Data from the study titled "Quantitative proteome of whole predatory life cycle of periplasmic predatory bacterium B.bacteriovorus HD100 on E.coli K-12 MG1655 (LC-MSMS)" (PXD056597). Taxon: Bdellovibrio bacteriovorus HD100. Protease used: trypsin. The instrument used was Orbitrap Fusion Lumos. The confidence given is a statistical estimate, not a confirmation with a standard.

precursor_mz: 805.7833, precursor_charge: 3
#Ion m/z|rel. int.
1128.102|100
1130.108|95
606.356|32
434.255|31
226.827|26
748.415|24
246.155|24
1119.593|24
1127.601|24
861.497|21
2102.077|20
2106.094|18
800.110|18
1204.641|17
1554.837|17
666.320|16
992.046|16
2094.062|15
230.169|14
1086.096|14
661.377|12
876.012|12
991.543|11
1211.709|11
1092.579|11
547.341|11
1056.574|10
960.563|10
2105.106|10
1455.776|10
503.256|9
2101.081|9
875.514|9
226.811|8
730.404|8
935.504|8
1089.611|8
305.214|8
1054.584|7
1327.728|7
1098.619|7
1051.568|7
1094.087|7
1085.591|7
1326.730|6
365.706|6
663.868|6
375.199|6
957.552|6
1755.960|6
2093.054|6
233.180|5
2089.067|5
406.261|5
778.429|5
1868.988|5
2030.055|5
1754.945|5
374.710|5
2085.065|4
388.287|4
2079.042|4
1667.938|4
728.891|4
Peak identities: 246.155 [y2] | 375.199 [y3] | 503.256 [y4] | 666.320 [y5] | 1098.619 [y6] | 1211.709 [y7] | 606.356 [y7^2+] | 1326.730 [y8] | 663.868 [y8^2+] | 1455.776 [y9] | 1554.837 [y10] | 1667.938 [y11] | 1754.945 [y12] | 1868.988 [y13] | 991.543 [y14^2+] | 434.255 [b1] | 547.341 [b2] | 661.377 [b3] | 748.415 [b4] | 861.497 [b5] | 960.563 [b6] | 1089.611 [b7] | 1204.641 [b8] | 875.514 [b10^2+] | 1085.591 [b13^2+] | 730.404 [b4-18] | 406.261 [a1] | 800.110 [parent-17^3+] | 305.214 [whole tag] | 876.012 [b10^2+ iso1] | 992.046 [y14^2+ iso1] | 1086.096 [b13^2+ iso1] | 1327.728 [y8 iso1] | 1755.960 [y12 iso1]
ID: (tmtpro)-ELNSIVEDLK(tmtpro)YQEAR, 99%
Modified residues: a TMTpro tag on the N-terminus and a TMTpro tag on K10 | Bonds covered: 13 of 14 | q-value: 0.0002 | Observed mass: 2414.328 Da | Residues whose order the peaks leave open: A14-R15